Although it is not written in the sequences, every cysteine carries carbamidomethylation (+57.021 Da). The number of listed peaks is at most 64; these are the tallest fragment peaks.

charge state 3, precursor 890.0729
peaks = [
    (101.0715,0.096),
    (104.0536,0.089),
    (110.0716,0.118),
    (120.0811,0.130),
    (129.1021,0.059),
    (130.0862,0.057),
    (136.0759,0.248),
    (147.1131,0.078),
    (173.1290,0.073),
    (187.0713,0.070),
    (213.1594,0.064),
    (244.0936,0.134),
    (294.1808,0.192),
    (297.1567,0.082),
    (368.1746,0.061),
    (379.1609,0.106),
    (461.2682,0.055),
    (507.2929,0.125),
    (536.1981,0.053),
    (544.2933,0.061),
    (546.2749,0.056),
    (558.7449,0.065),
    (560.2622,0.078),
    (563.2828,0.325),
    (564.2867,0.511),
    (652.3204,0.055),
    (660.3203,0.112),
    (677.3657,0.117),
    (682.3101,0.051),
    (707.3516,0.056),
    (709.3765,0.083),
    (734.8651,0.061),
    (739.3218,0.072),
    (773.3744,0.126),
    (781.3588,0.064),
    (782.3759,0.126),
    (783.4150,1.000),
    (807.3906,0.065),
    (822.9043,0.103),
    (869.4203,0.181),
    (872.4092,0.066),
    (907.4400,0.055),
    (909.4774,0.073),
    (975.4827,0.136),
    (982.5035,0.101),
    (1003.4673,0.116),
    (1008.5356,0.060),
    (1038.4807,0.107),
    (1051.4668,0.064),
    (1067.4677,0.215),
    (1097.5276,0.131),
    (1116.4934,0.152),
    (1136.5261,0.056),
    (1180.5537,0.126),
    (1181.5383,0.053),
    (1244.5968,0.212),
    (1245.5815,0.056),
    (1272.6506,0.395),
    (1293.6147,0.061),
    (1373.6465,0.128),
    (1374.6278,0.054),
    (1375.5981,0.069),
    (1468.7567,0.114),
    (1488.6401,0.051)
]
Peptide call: MVHNGIEYGDMQLICEAYHLM[Oxidation]K
Confidence: 95%
Other possibilities: none found
Elemental formula: C115H178N30O35S4; Precursor error: +0.6 ppm; Matched intensity: 25%
Labelled peaks: imm. Q = 101.07, imm. M = 104.05, imm. H = 110.07, y1-H2O = 129.10, y1-NH3 = 130.09, imm. Y = 136.08, y1 = 147.11, b3 = 368.17, y4 = 544.29, b10++ = 558.74, b6 = 652.32, y5 = 707.35, b7 = 781.36, y7 = 907.44, y8-CH4SO = 1003.47, y8 = 1067.47, b10 = 1116.49, y9 = 1180.55, y10 = 1293.61, b12 = 1375.60, b13 = 1488.64
Apparently also in the isolation window: DAGYEFDICFTSVQK/2 at m/z 890.40, with b2 = 187.07, b3 = 244.09, b5 = 536.20, y7 = 869.42, y8 = 982.50, y9 = 1097.53, y10 = 1244.60, y11 = 1373.65

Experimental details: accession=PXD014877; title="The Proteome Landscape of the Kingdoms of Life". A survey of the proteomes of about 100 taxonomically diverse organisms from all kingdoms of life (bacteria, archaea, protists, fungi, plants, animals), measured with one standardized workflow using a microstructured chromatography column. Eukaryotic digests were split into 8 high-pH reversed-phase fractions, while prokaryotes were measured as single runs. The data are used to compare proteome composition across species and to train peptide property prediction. Protease used: trypsin. Spectra were recorded on Q Exactive using HCD fragmentation.